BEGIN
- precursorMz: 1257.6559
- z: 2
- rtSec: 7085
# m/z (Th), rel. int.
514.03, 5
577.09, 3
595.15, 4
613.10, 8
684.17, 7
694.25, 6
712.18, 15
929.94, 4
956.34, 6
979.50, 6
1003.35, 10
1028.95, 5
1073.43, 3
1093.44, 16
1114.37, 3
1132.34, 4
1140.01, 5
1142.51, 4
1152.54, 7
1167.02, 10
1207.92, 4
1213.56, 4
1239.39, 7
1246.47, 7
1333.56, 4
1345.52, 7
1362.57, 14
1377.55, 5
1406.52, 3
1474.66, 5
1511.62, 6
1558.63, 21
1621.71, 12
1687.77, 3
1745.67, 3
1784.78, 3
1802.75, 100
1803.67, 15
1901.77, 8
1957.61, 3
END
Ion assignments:
y8+: 1003.35
y9+ +E: 1132.34
y11+ +VM: 1362.57
y13+ +PV: 1558.63
y15+ +PF: 1802.75
y16+ +V: 1901.77
y21++: 1207.92
b6+: 613.10
b7+ +V: 712.18
b9+ +PF: 956.34
b11+ +PV: 1152.54
b14+ +VME: 1511.62
b16+ +PH: 1745.67
b17++ +L: 929.94
b18++ +V: 979.50
b19++ +V: 1028.95
b20++ +E: 1093.44
b21++ +F: 1167.02
y9-H2O+: 1114.37
y10-NH3+: 1246.47
y14-H2O+: 1687.77
y15-H2O+: 1784.78
b6-H2O+: 595.15
b7-H2O+: 694.25
a7+: 684.17
y15+ isotope: 1803.67
Peptide call: VPTLSDVPFPVVMEPHLVVEFY
Estimated confidence: very high
Modifications: none
Calculated monoisotopic mass: 2513.2916 Da
Error: +2.2 ppm
Bond coverage: 13 of 21
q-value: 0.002
Source protein: Small ribosomal subunit protein uS4 (rpsD, B5ZRF1)
Residues: 182-203
Neutral mass: 2513.297 Da

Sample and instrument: The sample was obtained from Rhizobium cf. leguminosarum. Experimental condition: material: whole cell lysate; treatment: sulfoquinovose. The protein sample was treated with trypsin for digestion. For these measurements the instrument was LTQ Orbitrap Elite and fragmentation was done by CID. Low-resolution MS/MS; allow 0.5 m/z on fragment masses.